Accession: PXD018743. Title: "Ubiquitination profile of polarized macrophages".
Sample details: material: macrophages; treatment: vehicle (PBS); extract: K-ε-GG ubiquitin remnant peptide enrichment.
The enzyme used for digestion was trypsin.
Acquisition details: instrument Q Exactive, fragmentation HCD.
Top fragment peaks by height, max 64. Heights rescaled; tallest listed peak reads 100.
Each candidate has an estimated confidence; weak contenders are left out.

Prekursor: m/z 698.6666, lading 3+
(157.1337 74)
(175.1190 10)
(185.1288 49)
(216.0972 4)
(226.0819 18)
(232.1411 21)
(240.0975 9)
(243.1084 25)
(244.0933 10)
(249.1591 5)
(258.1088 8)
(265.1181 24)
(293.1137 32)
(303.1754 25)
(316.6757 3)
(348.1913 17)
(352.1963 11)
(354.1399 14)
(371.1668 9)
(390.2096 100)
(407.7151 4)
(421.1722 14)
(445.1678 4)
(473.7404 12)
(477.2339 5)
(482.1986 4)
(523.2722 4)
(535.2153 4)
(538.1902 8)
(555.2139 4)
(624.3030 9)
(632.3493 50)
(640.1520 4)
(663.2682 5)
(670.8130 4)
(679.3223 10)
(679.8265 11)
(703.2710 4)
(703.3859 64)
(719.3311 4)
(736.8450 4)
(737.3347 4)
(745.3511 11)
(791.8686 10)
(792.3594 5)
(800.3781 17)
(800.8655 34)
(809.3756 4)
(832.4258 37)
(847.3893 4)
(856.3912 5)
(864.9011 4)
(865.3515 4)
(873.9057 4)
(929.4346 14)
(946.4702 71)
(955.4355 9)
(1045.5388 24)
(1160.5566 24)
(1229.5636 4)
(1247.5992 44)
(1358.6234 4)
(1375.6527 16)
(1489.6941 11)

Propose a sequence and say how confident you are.
ALYEQNQSDVNEAK(gg)SAGR
Estimated confidence: 0.99

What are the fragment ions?
157.1337,a2+
175.1190,y1+
185.1288,b2+
216.0972,int QS
226.0819,int NE-H2O
232.1411,y2+
240.0975,int EQ-H2O
243.1084,int QN
244.0933,int NE
258.1088,int EQ
265.1181,int YE-CO
293.1137,int YE
303.1754,y3+
316.6757,y5++
348.1913,b3+
352.1963,y6++
371.1668,int QNQ
390.2096,y4+
407.7151,y7-H2O++
421.1722,int YEQ
445.1678,int NQSD
473.7404,y8++
477.2339,b4+
523.2722,y9++
535.2153,int YEQN
624.3030,y11++
632.3493,y5+
679.3223,y12-H2O++
679.8265,y12-NH3++
703.3859,y6+
719.3311,b6+
736.8450,y13-NH3++
745.3511,y13++
800.3781,y14-H2O++
800.8655,y14-NH3++
809.3756,y14++
832.4258,y7+
847.3893,b7+
864.9011,y15-H2O++
873.9057,y15++
929.4346,y8-NH3+
946.4702,y8+
955.4355,y16++
1045.5388,y9+
1160.5566,y10+
1247.5992,y11+
1358.6234,y12-NH3+
1375.6527,y12+
1489.6941,y13+